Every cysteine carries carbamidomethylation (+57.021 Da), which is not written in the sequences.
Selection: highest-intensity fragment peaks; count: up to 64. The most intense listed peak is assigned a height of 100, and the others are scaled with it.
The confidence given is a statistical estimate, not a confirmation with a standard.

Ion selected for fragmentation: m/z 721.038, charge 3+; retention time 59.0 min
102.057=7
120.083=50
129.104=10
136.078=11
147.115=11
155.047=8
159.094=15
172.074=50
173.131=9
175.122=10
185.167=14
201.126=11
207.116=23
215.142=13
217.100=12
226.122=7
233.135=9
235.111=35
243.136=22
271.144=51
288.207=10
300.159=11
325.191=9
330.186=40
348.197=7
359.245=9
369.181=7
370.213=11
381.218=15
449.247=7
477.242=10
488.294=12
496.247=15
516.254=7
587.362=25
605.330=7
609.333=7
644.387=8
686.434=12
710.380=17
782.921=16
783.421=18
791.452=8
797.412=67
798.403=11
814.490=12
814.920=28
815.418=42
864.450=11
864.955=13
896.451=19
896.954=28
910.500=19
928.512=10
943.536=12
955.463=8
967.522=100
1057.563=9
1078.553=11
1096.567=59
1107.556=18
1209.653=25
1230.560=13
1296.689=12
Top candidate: GNVVYPDM(+15.99)LVEHFGLDALR
Estimated confidence: very strong
Elemental formula: C97H149N25O29S
Calculated monoisotopic mass: 2160.0674 Da
Share of listed intensity explained: 41%
Bonds covered: 12 of 18
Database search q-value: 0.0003
Order not shown by the fragments: G1-N2, P6-V10, L15-D16
Assigned peaks:
| m/z | ion |
|---|---|
| 102.057 | imm(E) |
| 120.083 | imm(F) |
| 136.078 | imm(Y) |
| 155.047 | b(2)-17 |
| 172.074 | b(2) |
| 175.122 | y(1) |
| 271.144 | b(3) |
| 288.207 | y(2) |
| 300.159 | internal LDA |
| 359.245 | y(3) |
| 370.213 | b(4) |
| 516.254 | b(5)-17 |
| 587.362 | y(5) |
| 644.387 | y(6) |
| 782.921 | y(14)-64^2 |
| 783.421 | y(14)-64^2 M+1 |
| 791.452 | y(7) |
| 814.920 | y(14)^2 |
| 815.418 | y(14)^2 M+1 |
| 864.450 | y(15)-64^2 |
| 864.955 | y(15)-64^2 M+1 |
| 896.451 | y(15)^2 |
| 896.954 | y(15)^2 M+1 |
| 910.500 | y(8)-18 |
| 928.512 | y(8) |
| 1057.563 | y(9) |
Looks chimeric with: ALAIHAGATGDEIEQVVAELR [z=3] - y(6) 686.434, y(7) 814.490, y(8) 943.536, b(12) 1107.556

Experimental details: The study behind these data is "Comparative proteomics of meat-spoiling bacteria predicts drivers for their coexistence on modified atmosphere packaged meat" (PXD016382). The sample: material: bacterial cells; medium: meat simulation medium; time: exponential growth phase. The peptides result from digestion with trypsin. The instrument in this experiment was Q Exactive HF-X; ions were fragmented by HCD.